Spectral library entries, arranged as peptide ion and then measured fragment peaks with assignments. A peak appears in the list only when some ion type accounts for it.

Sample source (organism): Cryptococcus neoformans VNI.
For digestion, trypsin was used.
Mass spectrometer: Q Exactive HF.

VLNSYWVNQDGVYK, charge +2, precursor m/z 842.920
185.164; 100 a2
213.159; 76 b2
72.081; 61 imm. V
310.175; 51 y2
86.097; 49 imm. L/I
327.202; 43 b3
581.291; 41 y5
147.112; 40 y1
414.233; 26 b4
559.286; 25 b5-18
549.302; 25 a5
823.396; 25 y7
136.075; 25 imm. Y
466.264; 23 y4
365.144; 23 int. NSY
396.224; 21 b4-18
577.297; 20 b5
202.082; 19 int. NS
87.056; 18 imm. N
101.071; 14 imm. Q
228.134; 14 int. LN
763.377; 10 b6
551.223; 10 int. NSYW
409.244; 9 y3
129.102; 9 y1-18
Certainty: 0.99

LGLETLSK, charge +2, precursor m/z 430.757
86.097; 100 imm. L/I
747.423; 14 y7
171.112; 11 b2
129.102; 8 y1-18
577.318; 6 y5
690.401; 6 y6
143.118; 5 a2
147.112; 5 y1
448.275; 5 y4
234.145; 3 y2
84.081; 3 imm. K-17
130.086; 2 y1-17
300.155; 2 int. GLE
215.139; 2 int. TL
284.196; 2 b3
243.133; 2 int. LE
345.705; 2 y6^2
197.128; 1 int. TL-18
Certainty: 0.99

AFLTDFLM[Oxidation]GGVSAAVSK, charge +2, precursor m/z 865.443
86.097; 100 imm. L/I
72.081; 72 imm. V
234.144; 61 y2
120.081; 49 imm. F
219.112; 47 b2
147.113; 38 y1
332.196; 30 b3
233.164; 25 int. FL-28
129.102; 22 y1-18
261.159; 21 int. FL
404.249; 21 y4
315.165; 20 int. GVSA
562.319; 18 y6
433.243; 17 b4
333.213; 16 y3
457.274; 14 y5-18
215.139; 13 int. LT
775.428; 13 y9
Certainty: 0.99